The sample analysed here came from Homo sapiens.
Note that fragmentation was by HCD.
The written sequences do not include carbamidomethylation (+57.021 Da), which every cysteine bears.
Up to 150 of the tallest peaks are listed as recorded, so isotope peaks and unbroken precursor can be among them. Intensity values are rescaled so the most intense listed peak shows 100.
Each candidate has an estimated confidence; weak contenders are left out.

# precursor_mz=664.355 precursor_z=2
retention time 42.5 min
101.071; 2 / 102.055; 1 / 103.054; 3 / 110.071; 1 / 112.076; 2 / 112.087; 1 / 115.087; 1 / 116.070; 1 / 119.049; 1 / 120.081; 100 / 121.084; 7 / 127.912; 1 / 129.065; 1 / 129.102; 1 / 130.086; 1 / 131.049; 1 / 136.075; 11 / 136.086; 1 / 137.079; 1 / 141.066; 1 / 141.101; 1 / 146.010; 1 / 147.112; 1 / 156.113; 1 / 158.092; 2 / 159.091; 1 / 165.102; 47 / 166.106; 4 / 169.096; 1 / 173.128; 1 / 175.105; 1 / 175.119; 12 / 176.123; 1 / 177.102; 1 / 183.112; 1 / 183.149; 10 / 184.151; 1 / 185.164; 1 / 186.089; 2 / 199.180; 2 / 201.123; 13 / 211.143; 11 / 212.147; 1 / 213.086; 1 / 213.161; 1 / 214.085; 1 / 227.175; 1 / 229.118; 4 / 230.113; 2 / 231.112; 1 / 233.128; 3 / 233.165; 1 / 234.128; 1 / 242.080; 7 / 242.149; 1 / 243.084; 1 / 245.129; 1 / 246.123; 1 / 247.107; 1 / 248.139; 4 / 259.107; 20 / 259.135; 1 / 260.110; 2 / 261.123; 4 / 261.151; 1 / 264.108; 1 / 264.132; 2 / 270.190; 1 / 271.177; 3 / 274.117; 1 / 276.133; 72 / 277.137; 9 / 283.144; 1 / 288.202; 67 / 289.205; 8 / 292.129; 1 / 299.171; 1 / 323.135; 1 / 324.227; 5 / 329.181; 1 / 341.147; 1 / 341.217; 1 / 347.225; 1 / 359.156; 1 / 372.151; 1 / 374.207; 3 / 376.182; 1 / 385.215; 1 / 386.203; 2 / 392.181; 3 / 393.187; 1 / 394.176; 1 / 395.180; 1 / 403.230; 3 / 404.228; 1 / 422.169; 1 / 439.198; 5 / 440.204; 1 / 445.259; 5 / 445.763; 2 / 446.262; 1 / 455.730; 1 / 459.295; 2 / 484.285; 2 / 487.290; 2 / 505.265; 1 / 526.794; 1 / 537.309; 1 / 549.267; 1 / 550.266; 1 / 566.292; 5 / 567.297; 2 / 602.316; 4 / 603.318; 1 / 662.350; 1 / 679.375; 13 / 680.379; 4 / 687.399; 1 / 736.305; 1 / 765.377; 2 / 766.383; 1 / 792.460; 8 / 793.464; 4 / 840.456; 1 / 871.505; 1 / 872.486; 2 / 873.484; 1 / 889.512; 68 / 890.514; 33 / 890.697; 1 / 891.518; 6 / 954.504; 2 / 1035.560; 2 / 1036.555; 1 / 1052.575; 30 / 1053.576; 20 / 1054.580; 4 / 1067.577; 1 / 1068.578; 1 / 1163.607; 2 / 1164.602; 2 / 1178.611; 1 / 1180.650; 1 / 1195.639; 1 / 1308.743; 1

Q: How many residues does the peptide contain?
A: Residues: 10.

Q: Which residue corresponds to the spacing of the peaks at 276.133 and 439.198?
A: Taking the difference yields 163.065, in agreement with tyrosine (Y), residue mass 163.063.

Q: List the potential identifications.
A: FQYPIIYDIR
Conf.: near certain

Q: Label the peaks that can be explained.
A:
* 101.071 = immonium Q
* 112.087 = immonium R-NH3
* 120.081 = immonium F
* 121.084 = immonium F M+1
* 136.075 = immonium Y
* 137.079 = immonium Y M+1
* 158.092 = y_1-NH3
* 175.119 = y_1
* 176.123 = y_1 M+1
* 183.149 = int(PI-CO)
* 184.151 = int(PI-CO) M+1
* 199.180 = int(II-CO)
* 201.123 = int(DI-CO)
* 211.143 = int(PI)
* 212.147 = int(PI) M+1
* 227.175 = int(II)
* 229.118 = int(DI)
* 233.128 = int(YP-CO)
* 234.128 = int(YP-CO) M+1
* 248.139 = a_2
* 259.107 = b_2-NH3
* 260.110 = b_2-NH3 M+1
* 261.123 = int(YP)
* 264.132 = int(QY-CO)
* 270.190 = y_2-H2O
* 271.177 = y_2-NH3
* 276.133 = b_2
* 277.137 = b_2 M+1
* 288.202 = y_2
* 289.205 = y_2 M+1
* 292.129 = int(QY)
* 324.227 = int(PII)
* 374.207 = int(YPI)
* 385.215 = y_3-H2O
* 386.203 = y_3-NH3
* 392.181 = int(IYD)
* 393.187 = int(IYD) M+1
* 403.230 = y_3
* 422.169 = b_3-NH3
* 439.198 = b_3
* 440.204 = b_3 M+1
* 445.259 = y_7++
* 445.763 = y_7++ M+1
* 446.262 = y_7++ M+2
* 487.290 = int(YPII)
* 505.265 = int(IIYD)
* 526.794 = y_8++
* 549.267 = y_4-NH3
* 550.266 = y_4-NH3 M+1
* 566.292 = y_4
* 567.297 = y_4 M+1
* 602.316 = int(PIIYD)
* 603.318 = int(PIIYD) M+1
* 662.350 = y_5-NH3
* 679.375 = y_5
* 680.379 = y_5 M+1
* 792.460 = y_6
* 793.464 = y_6 M+1
* 871.505 = y_7-H2O
* 872.486 = y_7-NH3
* 873.484 = y_7-NH3 M+1
* 889.512 = y_7
* 890.514 = y_7 M+1
* 891.518 = y_7 M+2
* 1052.575 = y_8
* 1053.576 = y_8 M+1
* 1054.580 = y_8 M+2
* 1163.607 = y_9-NH3
* 1164.602 = y_9-NH3 M+1